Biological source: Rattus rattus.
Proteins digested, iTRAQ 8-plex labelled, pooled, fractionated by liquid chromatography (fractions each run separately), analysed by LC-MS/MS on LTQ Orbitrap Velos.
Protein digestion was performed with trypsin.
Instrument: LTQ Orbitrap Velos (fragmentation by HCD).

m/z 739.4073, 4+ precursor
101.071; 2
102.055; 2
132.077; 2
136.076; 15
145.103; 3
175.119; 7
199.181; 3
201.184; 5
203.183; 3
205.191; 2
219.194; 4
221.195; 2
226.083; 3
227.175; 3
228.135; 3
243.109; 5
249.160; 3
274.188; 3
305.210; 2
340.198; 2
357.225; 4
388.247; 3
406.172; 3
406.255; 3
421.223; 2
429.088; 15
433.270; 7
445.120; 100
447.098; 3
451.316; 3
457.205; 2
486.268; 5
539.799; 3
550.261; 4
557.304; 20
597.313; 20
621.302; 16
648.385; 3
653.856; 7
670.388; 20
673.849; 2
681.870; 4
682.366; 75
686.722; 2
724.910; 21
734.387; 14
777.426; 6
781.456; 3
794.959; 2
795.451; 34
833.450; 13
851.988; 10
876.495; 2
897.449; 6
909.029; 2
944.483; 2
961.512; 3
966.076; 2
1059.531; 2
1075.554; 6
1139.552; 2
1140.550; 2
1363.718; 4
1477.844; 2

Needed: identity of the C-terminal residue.
Arginine (R).

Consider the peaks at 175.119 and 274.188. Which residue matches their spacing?
The residue mass of valine (V) is 99.068, which matches the gap of 99.069.

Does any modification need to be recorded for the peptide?
Yes, the peptide bears an iTRAQ 8-plex tag on the N-terminus and oxidation on M20.

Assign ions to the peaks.
175.119 (y1 +R), 274.188 (y2 +V), 421.223 (y3 +M[Oxidation]), 550.261 (y4 +E), 621.302 (y5 +A), 734.387 (y6 +I), 897.449 (y7 +Y), 1139.552 (y9 +NQ), 433.270 (b1 +[iTRAQ8plex]-Q), 539.799 (b6 2+), 597.313 (b7 2+ +D), 653.856 (b8 2+ +I), 1363.718 (b9 +G), 682.366 (b9 2+), 795.451 (b11 2+ +II), 851.988 (b12 2+ +L), 357.225 (y3-CH4SO), 486.268 (y4-CH4SO), 557.304 (y5-CH4SO), 670.388 (y6-CH4SO), 833.450 (y7-CH4SO), 961.512 (y8-CH4SO), 1075.554 (y9-CH4SO), 673.849 (b9-NH3 2+), 199.181 (int. II-CO), 227.175 (int. II), 228.135 (int. LN), 243.109 (int. NQ), 406.172 (int. NQY), 101.071 (Imm-Q), 102.055 (Imm-E), 136.076 (Imm-Y), 305.210 (tag ion), 1140.550 (y9 isotope)

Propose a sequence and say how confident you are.
[iTRAQ8plex]-QFLNRDDIGIILINQYIAEM[Oxidation]VR [99%]